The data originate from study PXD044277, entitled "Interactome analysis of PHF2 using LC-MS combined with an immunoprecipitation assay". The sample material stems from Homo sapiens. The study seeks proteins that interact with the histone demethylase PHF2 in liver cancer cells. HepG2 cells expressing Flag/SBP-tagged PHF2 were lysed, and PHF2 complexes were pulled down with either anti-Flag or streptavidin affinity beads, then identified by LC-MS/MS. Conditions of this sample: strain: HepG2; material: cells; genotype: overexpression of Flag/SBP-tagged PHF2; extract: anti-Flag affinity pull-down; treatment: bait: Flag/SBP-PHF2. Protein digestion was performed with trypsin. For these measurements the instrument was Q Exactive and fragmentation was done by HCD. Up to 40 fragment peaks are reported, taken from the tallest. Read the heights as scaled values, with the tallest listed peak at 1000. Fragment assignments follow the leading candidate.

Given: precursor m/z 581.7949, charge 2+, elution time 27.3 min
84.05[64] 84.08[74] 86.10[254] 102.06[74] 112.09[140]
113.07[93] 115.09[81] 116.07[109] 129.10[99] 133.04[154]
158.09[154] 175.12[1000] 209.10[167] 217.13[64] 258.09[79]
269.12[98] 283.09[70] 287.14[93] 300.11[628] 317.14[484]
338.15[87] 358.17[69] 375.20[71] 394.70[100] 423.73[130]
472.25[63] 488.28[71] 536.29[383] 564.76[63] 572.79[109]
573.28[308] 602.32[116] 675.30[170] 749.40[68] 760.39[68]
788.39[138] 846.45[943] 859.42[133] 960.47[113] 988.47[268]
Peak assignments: y(1) (175.12), y(3) (375.20), y(4) (488.28), y(5) (602.32), y(6) (749.40), y(7) (846.45), y(7)++ (423.73), b(2) (317.14), b(5) (675.30), b(5)++ (338.15), b(6) (788.39), b(6)++ (394.70), b(7) (859.42), b(8) (988.47), y(1)-NH3 (158.09), y(2)-NH3 (287.14), y(3)-NH3 (358.17), b(2)-NH3 (300.11), a(1) (133.04), a(6) (760.39), a(8) (960.47), p-H2O++ (572.79), p-NH3++ (573.28), int. PFNL (472.25), imm. E-H2O (84.05), imm. L/I (86.10), imm. E (102.06), imm. R-NH3 (112.09)
Sequence: C(cam)RPFNLAER
How sure: firm, 99%
Explained intensity: 81%
Protein: Kinesin-like protein KIF11 (KIF11, P52732)
Residues: 25-33
Taxon: Homo sapiens
Precursor neutral mass: 1161.575 Da
Stretches of unproven order: C1-R2